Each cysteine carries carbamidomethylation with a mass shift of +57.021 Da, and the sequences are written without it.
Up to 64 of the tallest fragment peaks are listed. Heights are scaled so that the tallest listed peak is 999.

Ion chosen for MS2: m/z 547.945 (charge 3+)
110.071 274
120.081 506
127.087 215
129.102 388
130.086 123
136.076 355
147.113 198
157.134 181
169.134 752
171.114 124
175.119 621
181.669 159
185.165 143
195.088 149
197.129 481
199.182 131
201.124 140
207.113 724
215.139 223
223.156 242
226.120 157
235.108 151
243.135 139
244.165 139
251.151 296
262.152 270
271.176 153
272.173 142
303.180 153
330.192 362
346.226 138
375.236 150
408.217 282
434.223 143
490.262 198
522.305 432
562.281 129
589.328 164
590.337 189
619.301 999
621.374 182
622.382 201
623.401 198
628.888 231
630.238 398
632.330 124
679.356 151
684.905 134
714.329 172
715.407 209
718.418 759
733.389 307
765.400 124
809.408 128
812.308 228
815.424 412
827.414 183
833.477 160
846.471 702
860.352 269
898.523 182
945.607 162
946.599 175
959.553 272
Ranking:
1) GPGQM[Oxidation]LGGLPVGQMGAR (0.90)
Theoretical neutral mass: 1640.8127 Da; Matched intensity: 20%; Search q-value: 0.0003; Source protein: PPE family protein PPE18 (PPE18, L7N675); Protein positions: 350-366; Neutral mass: 1640.813 Da
Assignments: 619.301 [y6] | 175.119 [y1] | 815.424 [y8] | 408.217 [y8^2+] | 127.087 [a2] | 827.414 [b9] | 714.329 [b8] | 303.180 [y3] | 434.223 [y4] | 562.281 [y5] | 809.408 [b9-18]
Probably co-isolated: HLLTAADLSR (2+), giving 251.151 [b2] | 262.152 [y2] | 375.236 [y3] | 490.262 [y4] | 733.389 [y7] | 846.471 [y8] | 959.553 [y9]

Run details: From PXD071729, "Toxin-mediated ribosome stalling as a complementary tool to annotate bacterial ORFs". Derived from Mycobacterium tuberculosis H37Rv. Enzyme used for proteolysis: trypsin. Acquired on Orbitrap Eclipse.